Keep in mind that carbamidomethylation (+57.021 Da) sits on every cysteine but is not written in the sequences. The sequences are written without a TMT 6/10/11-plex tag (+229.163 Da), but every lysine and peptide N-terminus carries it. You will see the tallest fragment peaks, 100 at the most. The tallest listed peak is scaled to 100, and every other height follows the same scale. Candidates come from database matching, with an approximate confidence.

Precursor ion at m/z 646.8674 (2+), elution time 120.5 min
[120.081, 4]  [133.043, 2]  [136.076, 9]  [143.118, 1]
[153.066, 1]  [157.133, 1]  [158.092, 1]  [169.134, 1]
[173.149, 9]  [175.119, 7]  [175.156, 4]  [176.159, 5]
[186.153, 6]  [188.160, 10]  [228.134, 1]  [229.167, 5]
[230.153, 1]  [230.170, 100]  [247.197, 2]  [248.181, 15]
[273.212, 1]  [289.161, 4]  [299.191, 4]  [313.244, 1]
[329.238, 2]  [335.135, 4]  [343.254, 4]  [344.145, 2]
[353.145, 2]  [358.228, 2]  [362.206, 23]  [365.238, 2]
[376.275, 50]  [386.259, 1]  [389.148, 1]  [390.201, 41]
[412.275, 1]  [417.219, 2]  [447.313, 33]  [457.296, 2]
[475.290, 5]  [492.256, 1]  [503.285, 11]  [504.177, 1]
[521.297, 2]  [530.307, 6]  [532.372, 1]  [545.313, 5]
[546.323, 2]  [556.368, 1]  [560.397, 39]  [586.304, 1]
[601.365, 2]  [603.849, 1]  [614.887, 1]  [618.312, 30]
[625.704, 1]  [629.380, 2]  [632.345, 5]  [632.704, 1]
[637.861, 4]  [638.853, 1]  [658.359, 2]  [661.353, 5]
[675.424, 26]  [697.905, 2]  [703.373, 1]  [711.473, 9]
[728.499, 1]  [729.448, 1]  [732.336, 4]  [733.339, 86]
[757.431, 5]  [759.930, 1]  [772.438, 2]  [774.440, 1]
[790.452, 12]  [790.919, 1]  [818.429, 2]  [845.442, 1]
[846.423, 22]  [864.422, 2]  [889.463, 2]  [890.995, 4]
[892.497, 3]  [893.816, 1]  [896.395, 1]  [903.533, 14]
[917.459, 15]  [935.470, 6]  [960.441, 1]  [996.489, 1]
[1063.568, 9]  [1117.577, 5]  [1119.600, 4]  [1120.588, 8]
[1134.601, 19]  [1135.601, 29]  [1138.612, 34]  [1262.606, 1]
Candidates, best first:
#1 CLDDIAK	near certain, 99%
Modified residues: only the fixed ones; Formula: C50[13C]8H99N11[15N]2O17S; Precursor error: -0.7 ppm; Matched intensity: 62%; Cleavages seen: 6 of 6; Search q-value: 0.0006; Neutral mass: 1291.720 Da; Order not shown by the fragments: none
Peak annotations: whole tag (230.170); b(4) (733.339); y(1) (376.275); b(1) (390.201); y(3) (560.397); y(2) (447.313); b(3) (618.312); y(4) (675.424); a(1) (362.206); b(5) (846.423); b(6) (917.459); y(6) (903.533); y(5) (790.452); b(2) (503.285); a(2) (475.290); parent-H2O++ (637.861); a(6) (889.463); LDD internal (344.145); a(5) (818.429); y(5)-H2O (772.438); C(cam) immonium (133.043)

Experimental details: organism=Homo sapiens. Sample details: material: lung tissue; clinical group: never-smoker lung adenocarcinoma without EGFR or ALK alteration; extract: tryptic peptides, high-pH reversed-phase fraction, global proteome; fraction: 10. Enzyme: trypsin. How were the spectra acquired? On Q Exactive, using HCD.